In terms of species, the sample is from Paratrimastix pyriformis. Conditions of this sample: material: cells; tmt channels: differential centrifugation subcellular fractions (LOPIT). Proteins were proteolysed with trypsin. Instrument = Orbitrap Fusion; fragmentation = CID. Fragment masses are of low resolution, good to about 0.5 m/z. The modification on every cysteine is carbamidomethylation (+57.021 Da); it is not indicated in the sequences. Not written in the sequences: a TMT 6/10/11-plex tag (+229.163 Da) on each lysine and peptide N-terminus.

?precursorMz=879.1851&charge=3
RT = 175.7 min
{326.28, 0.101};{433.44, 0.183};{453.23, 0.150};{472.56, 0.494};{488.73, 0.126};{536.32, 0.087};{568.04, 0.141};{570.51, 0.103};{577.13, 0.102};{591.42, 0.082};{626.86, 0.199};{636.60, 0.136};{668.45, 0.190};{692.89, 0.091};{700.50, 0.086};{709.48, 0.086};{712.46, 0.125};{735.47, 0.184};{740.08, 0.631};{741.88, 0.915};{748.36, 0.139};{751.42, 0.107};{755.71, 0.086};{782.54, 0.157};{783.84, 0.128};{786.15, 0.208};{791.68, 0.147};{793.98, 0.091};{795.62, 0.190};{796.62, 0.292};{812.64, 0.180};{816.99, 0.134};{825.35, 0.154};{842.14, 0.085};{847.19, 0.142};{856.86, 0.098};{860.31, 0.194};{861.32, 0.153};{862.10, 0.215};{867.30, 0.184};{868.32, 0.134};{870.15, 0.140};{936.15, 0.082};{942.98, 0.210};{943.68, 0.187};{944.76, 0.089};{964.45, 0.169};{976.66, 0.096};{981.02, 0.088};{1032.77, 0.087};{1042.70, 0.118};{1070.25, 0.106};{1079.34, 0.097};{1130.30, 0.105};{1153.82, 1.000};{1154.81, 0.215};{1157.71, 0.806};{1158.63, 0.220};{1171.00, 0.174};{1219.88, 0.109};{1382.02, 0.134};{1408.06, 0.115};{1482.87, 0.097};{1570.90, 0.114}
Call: IPPMPAASYPEVPLPPLIFK (strong)
Mods: only the fixed ones
Chemical formula: C123[13C]8H205N23[15N]2O29S
Precursor mass error: +2.6 ppm
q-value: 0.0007
Protein match: F-box domain-containing protein (PAPYR_4700, A0ABQ8UPY0)
Protein positions: 23-42
Observed mass: 2634.533 Da
Stretches of unproven order: I1-M4, A6-Y9, E11-V12, P13-L14, P15-L17, I18-K20
Fragment assignments: y(3) = 636.60 | y(6) = 943.68 | y(6) 2+ = 472.56 | y(8) = 1153.82 | y(10) = 1382.02 | y(11) 2+ = 740.08 | y(15) 2+ = 936.15 | b(4) = 668.45 | b(9) = 1157.71 | b(12) = 1482.87 | b(12) 2+ = 741.88 | b(14) 2+ = 847.19 | y(6) isotope = 944.76 | y(8) isotope = 1154.81 | b(9) isotope = 1158.63